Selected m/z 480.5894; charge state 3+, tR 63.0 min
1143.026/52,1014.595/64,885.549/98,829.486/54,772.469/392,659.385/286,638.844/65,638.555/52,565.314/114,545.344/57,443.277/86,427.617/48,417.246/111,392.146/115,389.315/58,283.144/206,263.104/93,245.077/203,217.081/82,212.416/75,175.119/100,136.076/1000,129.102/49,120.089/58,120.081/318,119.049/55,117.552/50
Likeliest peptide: YFDEILNKLER
Certainty: 99%
Modified residues: none | Monoisotopic mass: 1438.7456 Da | Matched intensity: 86% | Neutral mass: 1438.746 Da | Stretches of unproven order: L9-E10
Fragment ions: imm F 120.081 | imm Y 136.076 | y1 175.119 | internal-DE-CO 217.081 | internal-DE 245.077 | internal-FD 263.104 | a2 283.144 | internal-FDE 392.146 | y3 417.246 | y7^2 443.277 | y4 545.344 | y9^2 565.314 | y10^2 638.844 | y5 659.385 | y6 772.469 | y7 885.549 | y8 1014.595

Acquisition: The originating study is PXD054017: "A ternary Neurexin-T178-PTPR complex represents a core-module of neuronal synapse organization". Species in the dataset: Mus musculus and Rattus norvegicus. Recorded for this sample: genotype: T178B knockdown (shRNA); treatment: affinity purification with anti-PTPRS; method: Q Exactive HF-X, HCD top25. Digestion: trypsin.